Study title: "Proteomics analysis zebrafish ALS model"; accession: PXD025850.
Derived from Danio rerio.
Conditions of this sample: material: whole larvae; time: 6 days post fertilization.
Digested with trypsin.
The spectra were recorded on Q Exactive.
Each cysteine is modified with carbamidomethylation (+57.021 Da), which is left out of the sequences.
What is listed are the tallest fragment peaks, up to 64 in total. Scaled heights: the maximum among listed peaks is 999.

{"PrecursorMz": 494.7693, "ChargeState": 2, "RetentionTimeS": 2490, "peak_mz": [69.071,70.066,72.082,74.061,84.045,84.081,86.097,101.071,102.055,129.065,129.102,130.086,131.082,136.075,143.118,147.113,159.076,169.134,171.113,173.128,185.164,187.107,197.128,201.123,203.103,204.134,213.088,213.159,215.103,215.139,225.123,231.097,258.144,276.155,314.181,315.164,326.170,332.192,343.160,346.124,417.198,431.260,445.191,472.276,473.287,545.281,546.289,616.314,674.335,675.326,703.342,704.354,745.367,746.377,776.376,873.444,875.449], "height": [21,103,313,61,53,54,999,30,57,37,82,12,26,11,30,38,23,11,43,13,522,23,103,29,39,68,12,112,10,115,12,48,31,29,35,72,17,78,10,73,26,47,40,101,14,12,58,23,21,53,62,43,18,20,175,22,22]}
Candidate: LVTEDVQGK
Estimated confidence: 99%
Elemental formula: C42H73N11O16
Calculated monoisotopic mass: 987.5237 Da
Mass error: +0.4 ppm
Intensity explained: 77%
Bonds covered: 8 of 8
Species: Danio rerio
Observed mass: 987.524 Da
Fragment matches: 86.097 = immonium L/I, 185.164 = a2, 72.082 = immonium V, 776.376 = y7, 213.159 = b2, 129.102 = y1-H2O, 332.192 = y3, 346.124 = internal TED, 315.164 = y3-NH3, 204.134 = y2, 74.061 = immonium T, 546.289 = y5, 102.055 = immonium E, 84.081 = immonium K-NH3, 84.045 = immonium E-H2O, 675.326 = y6, 231.097 = internal TE, 431.260 = y4, 445.191 = internal VTED, 203.103 = internal TE-CO, 147.113 = y1, 314.181 = y3-H2O, 101.071 = immonium Q, 201.123 = internal VT, 187.107 = y2-NH3, 875.449 = y8, 173.128 = internal VT-CO, 130.086 = y1-NH3, 213.088 = internal TE-H2O, 215.103 = internal DV, 343.160 = internal DVQ